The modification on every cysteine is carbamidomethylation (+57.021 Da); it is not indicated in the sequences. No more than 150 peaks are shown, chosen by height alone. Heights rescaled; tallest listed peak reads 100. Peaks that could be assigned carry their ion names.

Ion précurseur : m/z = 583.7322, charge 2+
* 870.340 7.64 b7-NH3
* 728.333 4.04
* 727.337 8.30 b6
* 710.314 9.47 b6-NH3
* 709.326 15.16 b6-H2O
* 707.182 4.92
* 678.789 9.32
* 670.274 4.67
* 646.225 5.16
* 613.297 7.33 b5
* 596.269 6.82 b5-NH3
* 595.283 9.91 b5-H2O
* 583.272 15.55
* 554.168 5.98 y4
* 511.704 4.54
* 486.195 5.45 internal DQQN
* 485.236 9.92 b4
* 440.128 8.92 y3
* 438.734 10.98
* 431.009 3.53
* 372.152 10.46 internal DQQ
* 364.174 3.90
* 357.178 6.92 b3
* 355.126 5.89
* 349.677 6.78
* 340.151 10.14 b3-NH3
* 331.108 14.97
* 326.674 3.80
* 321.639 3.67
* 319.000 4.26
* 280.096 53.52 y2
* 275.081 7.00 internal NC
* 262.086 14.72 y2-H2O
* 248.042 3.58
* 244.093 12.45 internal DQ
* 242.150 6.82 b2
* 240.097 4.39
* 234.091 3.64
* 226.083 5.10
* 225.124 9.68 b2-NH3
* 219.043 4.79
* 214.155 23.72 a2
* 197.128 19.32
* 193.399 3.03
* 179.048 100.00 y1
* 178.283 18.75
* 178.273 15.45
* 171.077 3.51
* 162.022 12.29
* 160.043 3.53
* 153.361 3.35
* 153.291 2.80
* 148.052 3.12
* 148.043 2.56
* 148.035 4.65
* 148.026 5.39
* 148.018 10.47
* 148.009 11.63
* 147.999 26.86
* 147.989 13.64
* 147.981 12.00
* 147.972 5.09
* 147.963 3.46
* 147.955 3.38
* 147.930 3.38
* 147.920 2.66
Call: QIDQQNCTC
Match probability: 99%
Next best: none in contention
Intensity explained: 52%; Backbone bonds with an ion: 7 of 8; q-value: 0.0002; Observed mass: 1165.450 Da

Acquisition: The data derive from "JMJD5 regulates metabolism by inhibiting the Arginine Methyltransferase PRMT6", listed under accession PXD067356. The study's record names Homo sapiens and Mus musculus. Sample conditions: genotype: JMJD5 catalytically dead mutant. Digestion was done with trypsin. These are HCD spectra acquired on Orbitrap Fusion Lumos.